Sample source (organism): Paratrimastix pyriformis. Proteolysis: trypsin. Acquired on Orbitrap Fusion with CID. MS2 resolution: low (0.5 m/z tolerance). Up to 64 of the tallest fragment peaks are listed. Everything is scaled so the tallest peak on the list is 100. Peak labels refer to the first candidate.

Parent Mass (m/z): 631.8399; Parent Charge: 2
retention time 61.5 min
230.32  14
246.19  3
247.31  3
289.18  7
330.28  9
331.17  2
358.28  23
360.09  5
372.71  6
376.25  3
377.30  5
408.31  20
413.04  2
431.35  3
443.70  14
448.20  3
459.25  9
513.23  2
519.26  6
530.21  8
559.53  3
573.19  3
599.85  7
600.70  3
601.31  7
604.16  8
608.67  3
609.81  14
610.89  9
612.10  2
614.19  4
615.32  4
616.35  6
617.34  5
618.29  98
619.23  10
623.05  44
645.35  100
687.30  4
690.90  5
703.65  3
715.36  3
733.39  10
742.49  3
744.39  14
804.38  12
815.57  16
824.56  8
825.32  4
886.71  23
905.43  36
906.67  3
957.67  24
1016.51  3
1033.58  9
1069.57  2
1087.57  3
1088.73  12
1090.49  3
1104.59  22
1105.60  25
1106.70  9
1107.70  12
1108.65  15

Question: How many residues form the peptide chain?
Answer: A total of 10 residues.

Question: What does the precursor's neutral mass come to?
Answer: 1261.665 Da = 2 × (m/z − 1.00728).

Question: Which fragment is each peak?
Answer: y3 at 377.30; y4 at 448.20; y5 at 519.26; y6 at 618.29; y7 at 733.39; y8 at 804.38; y9 at 905.43; b1 at 358.28; b2 at 459.25; b3 at 530.21; b4 at 645.35; b5 at 744.39; b6 at 815.57; b8 at 957.67; y2-NH3 at 289.18; y3-NH3 at 360.09; y6-NH3 at 601.31; y7-H2O at 715.36; b3-NH3 at 513.23; a1 at 330.28; prec-H2O++ at 623.05; y6 isotope at 619.23

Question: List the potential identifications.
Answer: [TMT6plex]-QTADVAAAMR - 99%